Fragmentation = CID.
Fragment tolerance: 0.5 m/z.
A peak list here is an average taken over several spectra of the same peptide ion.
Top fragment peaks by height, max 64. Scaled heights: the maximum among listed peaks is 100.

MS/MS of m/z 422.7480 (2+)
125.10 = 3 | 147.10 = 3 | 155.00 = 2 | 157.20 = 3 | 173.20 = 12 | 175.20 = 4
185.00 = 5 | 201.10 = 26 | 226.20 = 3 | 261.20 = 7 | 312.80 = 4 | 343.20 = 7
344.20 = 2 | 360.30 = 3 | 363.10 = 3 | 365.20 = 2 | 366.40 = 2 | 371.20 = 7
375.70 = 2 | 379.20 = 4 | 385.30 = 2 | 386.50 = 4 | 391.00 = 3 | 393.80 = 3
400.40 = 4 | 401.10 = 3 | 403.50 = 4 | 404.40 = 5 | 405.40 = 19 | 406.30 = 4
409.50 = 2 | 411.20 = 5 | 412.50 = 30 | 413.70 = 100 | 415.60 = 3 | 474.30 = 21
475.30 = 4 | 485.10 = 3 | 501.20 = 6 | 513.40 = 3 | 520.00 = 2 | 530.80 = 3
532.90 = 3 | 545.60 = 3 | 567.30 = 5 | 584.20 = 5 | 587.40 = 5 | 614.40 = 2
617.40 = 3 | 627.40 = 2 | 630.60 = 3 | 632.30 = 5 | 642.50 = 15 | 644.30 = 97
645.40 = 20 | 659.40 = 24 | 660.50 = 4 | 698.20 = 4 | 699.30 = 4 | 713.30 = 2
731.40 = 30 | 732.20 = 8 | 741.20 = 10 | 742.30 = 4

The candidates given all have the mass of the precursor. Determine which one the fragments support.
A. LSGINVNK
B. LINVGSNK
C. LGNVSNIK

The answer is A, LSGINVNK. Per candidate, the matched b and y ions number 13 for A, 7 for B and 4 for C.

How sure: 99%
Peak identities: {"147.10": "y1", "173.20": "a2", "201.10": "b2", "261.20": "y2", "360.30": "y3", "371.20": "b4", "413.70": "prec-H2O++", "474.30": "y4", "475.30": "y4 M+1", "567.30": "b6-NH3", "584.20": "b6", "587.40": "y5", "644.30": "y6", "645.40": "y6 M+1", "731.40": "y7"}